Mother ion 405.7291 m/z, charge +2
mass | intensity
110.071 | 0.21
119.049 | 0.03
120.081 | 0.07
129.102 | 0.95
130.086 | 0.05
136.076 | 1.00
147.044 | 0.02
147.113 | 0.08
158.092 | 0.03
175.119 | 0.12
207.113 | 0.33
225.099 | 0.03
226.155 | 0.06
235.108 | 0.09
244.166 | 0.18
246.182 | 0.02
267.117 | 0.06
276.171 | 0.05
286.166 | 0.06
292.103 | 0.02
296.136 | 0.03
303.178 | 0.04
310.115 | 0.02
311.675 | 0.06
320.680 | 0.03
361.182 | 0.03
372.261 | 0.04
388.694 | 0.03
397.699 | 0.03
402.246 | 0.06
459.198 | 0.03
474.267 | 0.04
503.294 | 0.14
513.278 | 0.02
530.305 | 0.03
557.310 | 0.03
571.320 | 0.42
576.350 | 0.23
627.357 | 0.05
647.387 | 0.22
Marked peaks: [(120.081, "imm(F)"), (129.102, "y1-H2O"), (130.086, "y1-NH3"), (136.076, "imm(Y)"), (147.113, "y1"), (207.113, "a2"), (226.155, "y2-H2O"), (235.108, "b2"), (244.166, "y2"), (276.171, "FK internal"), (372.261, "y3"), (576.350, "y5"), (647.387, "y6")]
Candidate: YAGFKPK, 0.99
Calculated mass: 809.4436 Da | Error: +0.1 ppm | Cleavages seen: 5 of 6 | Neutral mass: 809.444 Da | Order not fixed by the main ion series: G3-F4

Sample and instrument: Digestion enzyme: trypsin. The mass spectrometer used was Orbitrap Exploris 480, with HCD as the fragmentation method.